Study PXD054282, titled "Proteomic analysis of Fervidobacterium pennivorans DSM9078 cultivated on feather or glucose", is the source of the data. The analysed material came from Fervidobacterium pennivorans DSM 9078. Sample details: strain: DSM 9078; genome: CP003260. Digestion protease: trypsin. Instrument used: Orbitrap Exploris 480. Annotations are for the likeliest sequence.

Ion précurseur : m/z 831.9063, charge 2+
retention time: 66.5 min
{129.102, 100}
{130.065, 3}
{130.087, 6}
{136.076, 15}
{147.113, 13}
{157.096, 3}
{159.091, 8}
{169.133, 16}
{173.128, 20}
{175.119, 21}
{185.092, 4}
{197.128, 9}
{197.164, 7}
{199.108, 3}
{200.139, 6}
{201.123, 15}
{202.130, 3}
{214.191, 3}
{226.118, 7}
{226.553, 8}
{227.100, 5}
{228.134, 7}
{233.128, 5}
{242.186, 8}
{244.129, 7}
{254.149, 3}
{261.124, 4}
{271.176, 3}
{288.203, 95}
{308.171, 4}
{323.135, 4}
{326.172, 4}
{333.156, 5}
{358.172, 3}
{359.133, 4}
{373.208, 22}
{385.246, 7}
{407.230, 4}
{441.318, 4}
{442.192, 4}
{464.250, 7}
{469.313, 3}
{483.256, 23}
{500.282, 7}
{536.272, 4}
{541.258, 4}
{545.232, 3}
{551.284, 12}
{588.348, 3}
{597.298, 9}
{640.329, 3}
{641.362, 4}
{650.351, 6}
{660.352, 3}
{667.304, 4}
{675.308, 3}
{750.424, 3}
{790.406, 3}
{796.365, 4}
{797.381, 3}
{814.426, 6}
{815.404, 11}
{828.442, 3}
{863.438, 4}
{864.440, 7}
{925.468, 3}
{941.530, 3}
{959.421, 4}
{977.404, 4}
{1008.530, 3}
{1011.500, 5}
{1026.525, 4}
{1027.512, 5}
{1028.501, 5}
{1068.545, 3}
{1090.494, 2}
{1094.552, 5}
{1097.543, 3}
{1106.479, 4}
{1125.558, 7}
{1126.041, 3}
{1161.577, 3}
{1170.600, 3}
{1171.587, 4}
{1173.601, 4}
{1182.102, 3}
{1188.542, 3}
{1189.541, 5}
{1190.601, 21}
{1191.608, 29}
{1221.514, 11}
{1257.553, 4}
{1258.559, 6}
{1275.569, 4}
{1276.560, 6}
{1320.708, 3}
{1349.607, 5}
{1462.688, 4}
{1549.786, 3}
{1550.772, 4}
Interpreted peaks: y1 +K at 147.113, y3 +PE at 373.208, y4 +Y at 536.272, y5 +M at 667.304, y7 +YE at 959.421, y8 +F at 1106.479, y9 +D at 1221.514, y10 +K at 1349.607, y10(2+) at 675.308, y11 +L at 1462.688, b2 +TV at 201.123, y1-H2O at 129.102, y1-NH3 at 130.087, y8-NH3(2+) at 545.232, a2 at 173.128, immonium Y at 136.076
Best hit: TVLKDFYEMYPEK
ID confidence: firm
Monoisotopic mass: 1661.8011 Da
Neutral mass: 1661.798 Da
Order not shown by the fragments: T1-V2, Y7-E8, P11-E12